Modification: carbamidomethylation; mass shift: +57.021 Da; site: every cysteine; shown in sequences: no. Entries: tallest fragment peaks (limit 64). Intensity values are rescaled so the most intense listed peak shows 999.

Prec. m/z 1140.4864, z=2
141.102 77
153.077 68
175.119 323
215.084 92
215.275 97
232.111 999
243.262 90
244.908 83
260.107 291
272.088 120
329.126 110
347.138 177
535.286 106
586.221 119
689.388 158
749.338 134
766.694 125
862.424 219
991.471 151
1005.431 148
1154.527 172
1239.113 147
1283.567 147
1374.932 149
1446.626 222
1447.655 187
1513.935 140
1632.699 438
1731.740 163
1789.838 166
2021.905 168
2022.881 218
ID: CVSSDVGEYEYELCWIDR (firm)
Mods: only the fixed ones; Theoretical neutral mass: 2278.9511 Da; Bond coverage: 10 of 17; Protein's organism: Madurella mycetomatis; Observed mass: 2278.958 Da; Order not fixed by the main ion series: C1-V2, S4-V6, G7-E8, C14-D17
Assignments:
a2	232.111
y12	1632.699
y1	175.119
b2	260.107
y10	1446.626
y6	862.424
b3	347.138
y8	1154.527
y7	991.471
y9	1283.567
y5	749.338
b3-H2O	329.126

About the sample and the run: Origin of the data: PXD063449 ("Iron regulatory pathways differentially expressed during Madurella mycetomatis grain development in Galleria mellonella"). Organism: Madurella mycetomatis. Sample conditions: strain: MM55; material: mycelia; treatment: iron limitation; time: 7 days; medium: iron-deplete yeast nitrogen base with glucose and glutamine, pH 6.5; extract: SDS lysate, FASP tryptic digest. Enzyme: trypsin. Which instrument and fragmentation? Q Exactive and HCD.